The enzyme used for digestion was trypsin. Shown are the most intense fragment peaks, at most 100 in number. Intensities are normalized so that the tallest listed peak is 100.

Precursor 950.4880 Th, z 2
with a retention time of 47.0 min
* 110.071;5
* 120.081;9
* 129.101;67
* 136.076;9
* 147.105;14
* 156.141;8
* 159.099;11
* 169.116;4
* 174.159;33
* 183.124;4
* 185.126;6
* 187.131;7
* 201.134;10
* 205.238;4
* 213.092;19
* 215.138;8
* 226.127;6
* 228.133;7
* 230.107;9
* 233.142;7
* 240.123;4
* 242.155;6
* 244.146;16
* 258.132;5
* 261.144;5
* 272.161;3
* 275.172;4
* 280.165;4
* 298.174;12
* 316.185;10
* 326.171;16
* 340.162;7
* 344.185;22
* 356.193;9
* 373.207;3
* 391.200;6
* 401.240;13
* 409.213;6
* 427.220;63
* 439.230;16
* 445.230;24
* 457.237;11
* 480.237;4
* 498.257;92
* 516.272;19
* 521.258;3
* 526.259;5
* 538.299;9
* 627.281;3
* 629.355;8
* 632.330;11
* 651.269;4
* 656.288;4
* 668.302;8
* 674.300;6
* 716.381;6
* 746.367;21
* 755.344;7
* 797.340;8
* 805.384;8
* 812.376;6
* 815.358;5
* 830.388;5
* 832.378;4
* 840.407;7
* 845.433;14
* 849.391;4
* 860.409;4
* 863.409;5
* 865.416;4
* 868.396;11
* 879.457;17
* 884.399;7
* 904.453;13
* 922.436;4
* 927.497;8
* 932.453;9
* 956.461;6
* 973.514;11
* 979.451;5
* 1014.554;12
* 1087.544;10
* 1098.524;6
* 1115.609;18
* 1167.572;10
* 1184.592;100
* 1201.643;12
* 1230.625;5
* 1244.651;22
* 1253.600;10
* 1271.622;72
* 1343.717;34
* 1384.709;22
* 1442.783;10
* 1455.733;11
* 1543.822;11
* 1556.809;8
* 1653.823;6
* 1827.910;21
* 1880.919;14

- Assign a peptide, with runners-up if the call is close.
  (ac)-STITALSPNQVNDELQK
Assignment confidence: 0.99

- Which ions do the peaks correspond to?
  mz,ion
129.101,y1-H2O
215.138,internal-TI
228.133,internal-QV
272.161,internal-ALS
275.172,y2
316.185,a3
326.171,b3-H2O
340.162,internal-PNQ
344.185,b3
373.207,internal-TALS
427.220,b4-H2O
439.230,internal-PNQV
445.230,b4
498.257,b5-H2O
516.272,b5
629.355,b6
632.330,y5
668.302,internal-PNQVND
716.381,b7
746.367,y6
845.433,y7
956.461,y8-NH3
973.514,y8
1087.544,y9
1167.572,y10-NH3
1184.592,y10
1253.600,y11-H2O
1271.622,y11
1384.709,y12
1455.733,y13
1556.809,y14

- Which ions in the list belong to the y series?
  y2, y5, y6, y7, y8, y9, y10, y11, y12, y13 and y14.

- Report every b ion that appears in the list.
  b3, b4, b5, b6 and b7.

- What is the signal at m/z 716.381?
  m/z 716.381 is b7: the first 7 residues (STITALS), charge 1+.